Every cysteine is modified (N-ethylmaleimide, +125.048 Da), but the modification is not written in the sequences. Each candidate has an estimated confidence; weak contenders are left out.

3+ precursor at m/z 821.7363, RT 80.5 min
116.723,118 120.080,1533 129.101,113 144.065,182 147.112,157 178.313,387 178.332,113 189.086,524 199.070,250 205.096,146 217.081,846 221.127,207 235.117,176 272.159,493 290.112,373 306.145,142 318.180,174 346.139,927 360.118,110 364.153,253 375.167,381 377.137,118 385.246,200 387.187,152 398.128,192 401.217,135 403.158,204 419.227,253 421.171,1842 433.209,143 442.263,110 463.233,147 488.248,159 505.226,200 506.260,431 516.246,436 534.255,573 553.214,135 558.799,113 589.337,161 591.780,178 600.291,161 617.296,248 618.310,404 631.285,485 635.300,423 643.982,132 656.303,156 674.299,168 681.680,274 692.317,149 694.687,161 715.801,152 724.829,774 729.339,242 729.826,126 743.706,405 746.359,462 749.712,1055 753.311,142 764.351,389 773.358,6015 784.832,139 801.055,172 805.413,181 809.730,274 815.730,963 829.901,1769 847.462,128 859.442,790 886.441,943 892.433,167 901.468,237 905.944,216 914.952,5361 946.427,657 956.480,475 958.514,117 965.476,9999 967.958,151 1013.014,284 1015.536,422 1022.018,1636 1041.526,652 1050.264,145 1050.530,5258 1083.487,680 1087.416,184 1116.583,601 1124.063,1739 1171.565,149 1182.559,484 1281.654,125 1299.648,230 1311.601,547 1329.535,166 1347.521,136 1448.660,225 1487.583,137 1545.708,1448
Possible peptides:
1) DTFGLTGLLPHEVHSLDQQCK: confident
Modified residues: only the fixed ones | Matched intensity: 86% | Bond coverage: 17 of 20 | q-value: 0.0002 | Order taken from the database: D1-T2, S15-L16
Explained peaks: 120.08 = F immonium, 129.10 = y1-H2O, 147.11 = y1, 189.09 = a2, 199.07 = b2-H2O, 205.10 = int(FG), 217.08 = b2, 235.12 = int(PH), 272.16 = int(GLT), 306.15 = int(TFG), 318.18 = int(FGL), 346.14 = b3-H2O, 364.15 = b3, 375.17 = y2, 385.25 = int(LTGL), 403.16 = b4-H2O, 419.23 = int(TFGL), 421.17 = b4, 506.26 = a5, 516.25 = b5-H2O, 534.26 = b5, 591.78 = y9 2+, 600.29 = int(PHEVH), 617.30 = b6-H2O, 631.29 = y4, 635.30 = b6, 656.30 = y10 2+, 692.32 = b7, 724.83 = y11 2+, 749.71 = y19 3+, 764.35 = y12-H2O 2+, 773.36 = y12 2+, 805.41 = b8, 815.73 = parent-H2O 3+, 829.90 = y13 2+, 859.44 = b16 2+, 886.44 = y14 2+, 905.94 = y15-H2O 2+, 914.95 = y15 2+, 946.43 = y7, 956.48 = y16-H2O 2+, 965.48 = y16 2+, 1013.01 = y17-H2O 2+, 1015.54 = b10, 1022.02 = y17 2+, 1041.53 = y18-H2O 2+, 1050.53 = y18 2+, 1083.49 = y8, 1124.06 = y19 2+, 1182.56 = y9, 1281.65 = b12, 1311.60 = y10, 1448.66 = y11, 1545.71 = y12

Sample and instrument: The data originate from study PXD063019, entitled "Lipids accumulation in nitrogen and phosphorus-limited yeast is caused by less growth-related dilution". The study's record names Yarrowia lipolytica and Rhodotorula toruloides. Experimental condition: strain: IFO0880; material: cells; method: label-free data-dependent acquisition, Orbitrap Fusion Lumos. Proteins were digested with trypsin. Peptide fragmentation: HCD.